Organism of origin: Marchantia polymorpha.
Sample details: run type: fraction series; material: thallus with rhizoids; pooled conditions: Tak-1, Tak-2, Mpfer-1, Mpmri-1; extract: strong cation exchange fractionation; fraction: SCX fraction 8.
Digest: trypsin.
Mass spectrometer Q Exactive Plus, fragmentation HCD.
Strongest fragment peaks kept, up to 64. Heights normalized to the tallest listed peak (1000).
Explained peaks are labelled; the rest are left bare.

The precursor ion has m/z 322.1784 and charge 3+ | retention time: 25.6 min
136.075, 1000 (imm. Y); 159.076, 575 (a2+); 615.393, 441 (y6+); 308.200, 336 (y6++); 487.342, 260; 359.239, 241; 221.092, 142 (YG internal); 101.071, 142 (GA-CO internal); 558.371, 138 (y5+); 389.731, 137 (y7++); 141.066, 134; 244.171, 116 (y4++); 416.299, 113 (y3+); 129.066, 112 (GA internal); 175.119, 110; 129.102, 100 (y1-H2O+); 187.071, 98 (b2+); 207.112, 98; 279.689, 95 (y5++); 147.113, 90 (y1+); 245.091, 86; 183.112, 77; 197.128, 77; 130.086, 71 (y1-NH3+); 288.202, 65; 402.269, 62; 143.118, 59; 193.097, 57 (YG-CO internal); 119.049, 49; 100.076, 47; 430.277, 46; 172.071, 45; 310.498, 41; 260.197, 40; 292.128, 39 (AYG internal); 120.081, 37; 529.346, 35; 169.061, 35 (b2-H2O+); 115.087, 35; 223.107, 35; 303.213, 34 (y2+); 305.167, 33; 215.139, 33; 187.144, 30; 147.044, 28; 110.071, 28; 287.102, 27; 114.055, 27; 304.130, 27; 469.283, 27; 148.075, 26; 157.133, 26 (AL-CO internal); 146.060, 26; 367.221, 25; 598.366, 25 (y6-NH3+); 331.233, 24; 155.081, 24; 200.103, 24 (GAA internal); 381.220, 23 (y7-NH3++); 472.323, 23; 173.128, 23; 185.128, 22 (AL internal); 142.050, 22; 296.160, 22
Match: DAYGAALRK
Match confidence: very strong, 99%
Mass error: -0.4 ppm | Share of listed intensity explained: 65% | Bond coverage: 7 of 8 | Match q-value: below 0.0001 | Protein's organism: Marchantia polymorpha | Precursor neutral mass: 963.513 Da